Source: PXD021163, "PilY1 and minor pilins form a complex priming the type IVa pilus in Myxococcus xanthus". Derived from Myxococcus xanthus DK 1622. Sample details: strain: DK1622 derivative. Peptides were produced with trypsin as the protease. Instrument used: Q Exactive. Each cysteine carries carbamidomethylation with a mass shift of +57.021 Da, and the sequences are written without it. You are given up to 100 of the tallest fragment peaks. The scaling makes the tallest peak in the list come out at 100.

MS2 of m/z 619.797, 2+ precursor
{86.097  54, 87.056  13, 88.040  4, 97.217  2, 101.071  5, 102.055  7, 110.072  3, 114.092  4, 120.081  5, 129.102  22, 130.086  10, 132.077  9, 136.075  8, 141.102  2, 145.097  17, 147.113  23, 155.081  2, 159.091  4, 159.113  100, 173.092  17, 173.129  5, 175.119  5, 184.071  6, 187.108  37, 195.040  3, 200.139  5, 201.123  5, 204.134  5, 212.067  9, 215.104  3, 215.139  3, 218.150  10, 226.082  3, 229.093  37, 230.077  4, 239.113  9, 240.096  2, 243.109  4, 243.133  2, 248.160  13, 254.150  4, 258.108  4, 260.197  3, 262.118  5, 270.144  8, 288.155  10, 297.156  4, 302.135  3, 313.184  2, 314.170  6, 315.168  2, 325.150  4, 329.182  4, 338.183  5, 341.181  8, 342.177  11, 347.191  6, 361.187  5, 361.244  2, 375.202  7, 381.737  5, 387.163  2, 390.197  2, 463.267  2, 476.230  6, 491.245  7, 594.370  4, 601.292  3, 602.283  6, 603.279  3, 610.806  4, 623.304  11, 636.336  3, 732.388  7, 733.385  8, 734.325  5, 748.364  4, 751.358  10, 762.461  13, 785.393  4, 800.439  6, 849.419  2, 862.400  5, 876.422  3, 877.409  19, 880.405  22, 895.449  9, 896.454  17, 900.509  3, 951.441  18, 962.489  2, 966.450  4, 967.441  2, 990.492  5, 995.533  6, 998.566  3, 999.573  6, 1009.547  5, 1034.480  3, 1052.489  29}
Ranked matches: {"SVTAEQFEEAK": "99%"}
Mods: none
Chemical formula: C53H83N13O21
Monoisotopic mass: 1237.5826 Da
Intensity explained: 43%
Bond coverage: 9 of 10
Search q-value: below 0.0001
From protein: Conserved domain protein (MXAN_1732, Q1DBJ1)
Species: Myxococcus xanthus
Peak assignments: 159.113 is a2, 187.108 is b2, 1052.489 is y9, 147.113 is y1, 129.102 is y1-18, 880.405 is y7, 951.441 is y8, 623.304 is y5, 218.150 is y2, 130.086 is y1-17, 288.155 is b3, 751.358 is y6, 270.144 is b3-18, 341.181 is b4-18, 102.055 is imm. E, 476.230 is y4, 347.191 is y3, 862.400 is y7-18, 200.139 is y2-18, 120.081 is imm. F, 101.071 is imm. Q, 201.123 is y2-17, 329.182 is y3-18, 302.135 is int(TAE), 1034.480 is y9-18
Likely also present: NNIYIQTGEGK, charge 2, m/z 618.81; its peaks: 204.134 is y2, 229.093 is b2, 342.177 is b3, 390.197 is y4, 491.245 is y5, 732.388 is y7, 895.449 is y8